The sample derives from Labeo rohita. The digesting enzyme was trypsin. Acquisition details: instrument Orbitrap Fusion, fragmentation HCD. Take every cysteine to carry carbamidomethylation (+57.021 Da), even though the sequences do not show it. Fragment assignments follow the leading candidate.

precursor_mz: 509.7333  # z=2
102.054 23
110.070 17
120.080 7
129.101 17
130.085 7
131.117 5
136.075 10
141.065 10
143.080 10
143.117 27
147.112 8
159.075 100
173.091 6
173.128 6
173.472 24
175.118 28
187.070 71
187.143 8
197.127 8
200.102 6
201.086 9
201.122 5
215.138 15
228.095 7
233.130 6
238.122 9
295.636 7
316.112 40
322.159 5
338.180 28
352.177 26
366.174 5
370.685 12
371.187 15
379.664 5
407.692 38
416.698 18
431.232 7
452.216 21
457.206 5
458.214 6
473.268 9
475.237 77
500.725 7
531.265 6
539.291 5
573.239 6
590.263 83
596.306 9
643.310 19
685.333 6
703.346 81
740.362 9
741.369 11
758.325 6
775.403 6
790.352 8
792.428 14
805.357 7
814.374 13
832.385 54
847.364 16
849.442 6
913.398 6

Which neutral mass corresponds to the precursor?
It is 1017.452 Da, since (m/z − 1.00728) × 2 gives that value.

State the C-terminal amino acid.
The residue is arginine (R).

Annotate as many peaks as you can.
mz,ion
175.118,y1+ +R
338.180,y2+ +Y
475.237,y3+ +H
590.263,y4+ +D
295.636,y4++
703.346,y5+ +L
352.177,y5++
832.385,y6+ +E
416.698,y6++
452.216,y7++ +A
187.070,b2+ +DA
316.112,b3+ +E
458.214,y3-NH3+
573.239,y4-NH3+
685.333,y5-H2O+
814.374,y6-H2O+
407.692,y6-H2O++
159.075,a2+
500.725,parent-H2O++
173.091,AE-CO internal
201.086,AE internal
366.174,LDH internal
102.054,E immonium
110.070,H immonium
136.075,Y immonium

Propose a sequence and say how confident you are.
DAELDHYR
Probability: 0.99
Lower-ranked matches: nothing close

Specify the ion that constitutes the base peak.
m/z 159.075 represents a2+, namely the first 2 residues (DA), charge 1+, minus CO.